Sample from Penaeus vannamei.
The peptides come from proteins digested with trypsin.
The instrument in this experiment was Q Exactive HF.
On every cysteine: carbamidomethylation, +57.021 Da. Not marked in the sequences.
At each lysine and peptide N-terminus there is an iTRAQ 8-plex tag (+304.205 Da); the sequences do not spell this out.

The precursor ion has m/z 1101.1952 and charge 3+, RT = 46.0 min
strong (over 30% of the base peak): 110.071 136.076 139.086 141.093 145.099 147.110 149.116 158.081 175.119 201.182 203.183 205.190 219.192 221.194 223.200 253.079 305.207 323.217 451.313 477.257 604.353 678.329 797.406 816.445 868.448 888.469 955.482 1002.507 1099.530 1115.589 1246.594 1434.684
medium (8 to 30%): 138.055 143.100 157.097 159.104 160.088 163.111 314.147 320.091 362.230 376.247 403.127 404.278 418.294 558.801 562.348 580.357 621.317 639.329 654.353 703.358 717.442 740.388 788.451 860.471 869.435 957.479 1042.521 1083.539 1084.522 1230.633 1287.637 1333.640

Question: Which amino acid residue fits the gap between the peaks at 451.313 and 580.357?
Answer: Spacing 129.044 -> glutamate (E), residue mass 129.043.

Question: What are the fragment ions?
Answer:
* 451.313 = y1
* 580.357 = y2
* 740.388 = y3
* 797.406 = y4
* 868.448 = y5
* 955.482 = y6
* 1042.521 = y7
* 1099.530 = y8
* 1246.594 = y9
* 1333.640 = y10
* 1434.684 = y11
* 362.230 = b1
* 477.257 = b2
* 621.317 = b4
* 678.329 = b5
* 888.469 = b7
* 1002.507 = b8
* 1115.589 = b9
* 562.348 = y2-H2O
* 860.471 = a7
* 136.076 = immonium Y

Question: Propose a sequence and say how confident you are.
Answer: {"GDSGGPLNLNGM[+15.9949]TYGITSFGSSAGCEK": "secure"}

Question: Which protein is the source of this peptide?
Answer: Chymotrypsin BI (Q00871), residues 221 to 247; number of other genes with the same peptide: 1.